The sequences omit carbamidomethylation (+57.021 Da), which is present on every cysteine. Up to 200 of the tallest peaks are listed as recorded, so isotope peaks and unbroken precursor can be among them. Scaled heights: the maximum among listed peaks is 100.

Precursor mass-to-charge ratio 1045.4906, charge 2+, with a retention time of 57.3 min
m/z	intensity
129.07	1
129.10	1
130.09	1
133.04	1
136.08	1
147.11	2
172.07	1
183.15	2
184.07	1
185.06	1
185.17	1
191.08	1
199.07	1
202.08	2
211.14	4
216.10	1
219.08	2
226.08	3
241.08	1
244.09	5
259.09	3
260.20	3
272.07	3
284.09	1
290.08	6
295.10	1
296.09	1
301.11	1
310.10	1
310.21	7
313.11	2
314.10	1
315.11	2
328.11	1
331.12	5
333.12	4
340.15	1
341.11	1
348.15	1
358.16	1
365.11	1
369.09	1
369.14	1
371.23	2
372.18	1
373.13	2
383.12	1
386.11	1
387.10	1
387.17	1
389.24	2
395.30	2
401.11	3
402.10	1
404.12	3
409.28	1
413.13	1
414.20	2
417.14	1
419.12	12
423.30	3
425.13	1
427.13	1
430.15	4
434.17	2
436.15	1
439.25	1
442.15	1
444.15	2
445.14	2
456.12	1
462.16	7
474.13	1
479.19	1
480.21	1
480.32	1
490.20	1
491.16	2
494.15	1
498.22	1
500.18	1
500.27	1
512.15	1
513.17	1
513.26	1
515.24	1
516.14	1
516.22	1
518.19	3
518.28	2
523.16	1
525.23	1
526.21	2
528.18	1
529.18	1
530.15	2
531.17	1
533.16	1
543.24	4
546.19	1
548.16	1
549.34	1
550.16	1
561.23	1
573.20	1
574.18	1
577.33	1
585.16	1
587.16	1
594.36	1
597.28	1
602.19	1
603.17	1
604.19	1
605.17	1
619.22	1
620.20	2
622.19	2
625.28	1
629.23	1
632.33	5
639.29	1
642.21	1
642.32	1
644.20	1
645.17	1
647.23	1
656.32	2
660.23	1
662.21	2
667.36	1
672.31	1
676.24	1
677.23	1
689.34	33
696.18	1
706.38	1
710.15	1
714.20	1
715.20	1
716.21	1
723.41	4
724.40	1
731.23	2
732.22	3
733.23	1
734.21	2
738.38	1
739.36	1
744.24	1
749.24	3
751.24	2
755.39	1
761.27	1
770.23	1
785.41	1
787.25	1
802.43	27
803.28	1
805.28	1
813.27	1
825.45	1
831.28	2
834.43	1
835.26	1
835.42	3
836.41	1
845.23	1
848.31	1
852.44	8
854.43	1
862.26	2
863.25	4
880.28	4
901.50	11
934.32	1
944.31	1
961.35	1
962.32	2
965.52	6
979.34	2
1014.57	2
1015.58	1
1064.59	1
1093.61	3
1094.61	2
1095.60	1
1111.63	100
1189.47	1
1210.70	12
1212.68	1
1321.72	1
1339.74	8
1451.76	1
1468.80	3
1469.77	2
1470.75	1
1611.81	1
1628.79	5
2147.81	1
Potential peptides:
#1 MSNECEEVPLVIGNEEIK 99%
Elemental formula: C87H144N22O33S2; Error: -2.0 ppm; Matched intensity: 73%; Backbone bonds with an ion: 16 of 17; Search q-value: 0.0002; Protein: Multifunctional fusion protein (LOC551113, A0A7M7GYT3); Precursor neutral mass: 2088.967 Da
Interpreted peaks: 129.10: y(1)-H2O; 130.09: y(1)-NH3; 133.04: immonium C(cam); 147.11: y(1); 172.07: internal-GN; 183.15: internal-PL-CO; 184.07: internal-SN-H2O; 191.08: a(2); 202.08: internal-SN; 211.14: internal-PL; 216.10: internal-NE-CO; 219.08: b(2); 226.08: internal-NE-H2O; 241.08: internal-EE-H2O; 244.09: internal-NE; 259.09: internal-EE; 260.20: y(2); 272.07: internal-EC-H2O; 290.08: internal-EC; 301.11: internal-GNE; 310.21: internal-VPL; 313.11: internal-SNE-H2O; 315.11: b(3)-H2O; 331.12: internal-SNE; 333.12: b(3); 340.15: internal-EEV-H2O; 358.16: internal-EEV; 371.23: y(3)-H2O; 372.18: internal-EEI; 373.13: internal-NEE; 386.11: internal-NEC-H2O; 389.24: y(3); 401.11: internal-ECE-H2O; 404.12: internal-NEC; 414.20: internal-IGNE; 419.12: internal-ECE; 423.30: internal-PLVI; 430.15: internal-GNEE; 434.17: a(4); 439.25: internal-EVPL; 444.15: b(4)-H2O; 445.14: b(4)-NH3; 462.16: b(4); 480.32: internal-PLVIG; 491.16: internal-SNEC; 500.27: y(4)-H2O; 518.19: internal-CEEV; 518.28: y(4); 548.16: internal-ECEE; 594.36: internal-PLVIGN; 604.19: b(5)-H2O; 605.17: b(5)-NH3; 622.19: b(5); 632.33: y(5); 689.34: y(6); 734.21: b(6)-NH3; 751.24: b(6); 785.41: y(7)-NH3; 802.43: y(7); 862.26: b(7)-H2O; 863.25: b(7)-NH3; 880.28: b(7); 901.50: y(8); 961.35: b(8)-H2O; 962.32: b(8)-NH3; 979.34: b(8); 1014.57: y(9); 1111.63: y(10); 1210.70: y(11); 1321.72: y(12)-H2O; 1339.74: y(12); 1451.76: y(13)-NH3; 1468.80: y(13); 1611.81: y(14)-NH3

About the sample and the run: The material is from Apis mellifera. The proteins were cleaved with trypsin. Source instrument: Q Exactive.